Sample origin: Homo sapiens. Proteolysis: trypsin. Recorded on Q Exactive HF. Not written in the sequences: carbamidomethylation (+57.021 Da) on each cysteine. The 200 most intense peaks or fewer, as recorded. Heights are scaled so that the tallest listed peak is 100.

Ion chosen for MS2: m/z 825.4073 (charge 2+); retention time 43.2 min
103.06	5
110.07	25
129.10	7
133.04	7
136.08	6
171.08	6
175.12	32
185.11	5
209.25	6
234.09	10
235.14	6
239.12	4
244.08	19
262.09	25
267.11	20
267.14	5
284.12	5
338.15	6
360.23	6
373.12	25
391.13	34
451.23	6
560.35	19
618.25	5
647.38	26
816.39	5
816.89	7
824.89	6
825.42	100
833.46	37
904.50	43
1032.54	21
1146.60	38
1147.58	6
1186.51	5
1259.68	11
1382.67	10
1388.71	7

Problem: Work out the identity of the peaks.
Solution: 175.12 (y1 +R), 360.23 (y3 +GK), 560.35 (y5 +SL), 647.38 (y6 +S), 833.46 (y7 +W), 904.50 (y8 +A), 1032.54 (y9 +Q), 1146.60 (y10 +N), 1259.68 (y11 +L), 1388.71 (y12 +E), 262.09 (b2 +CT), 391.13 (b3 +E), 618.25 (b5 +LN), 244.08 (b2-H2O), 373.12 (b3-H2O), 133.04 (a1), 234.09 (a2), 816.39 (precursor-H2O++), 816.89 (precursor-NH3++)

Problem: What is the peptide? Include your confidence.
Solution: CTELNQAWSSLGKR (very high)

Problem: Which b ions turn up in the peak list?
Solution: b2, b3 and b5.

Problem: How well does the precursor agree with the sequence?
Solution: The calculated m/z is 825.4068, so the error is +0.5 ppm.

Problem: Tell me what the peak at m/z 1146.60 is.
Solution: m/z 1146.60 = y10; the last 10 residues (NQAWSSLGKR), charge 1+.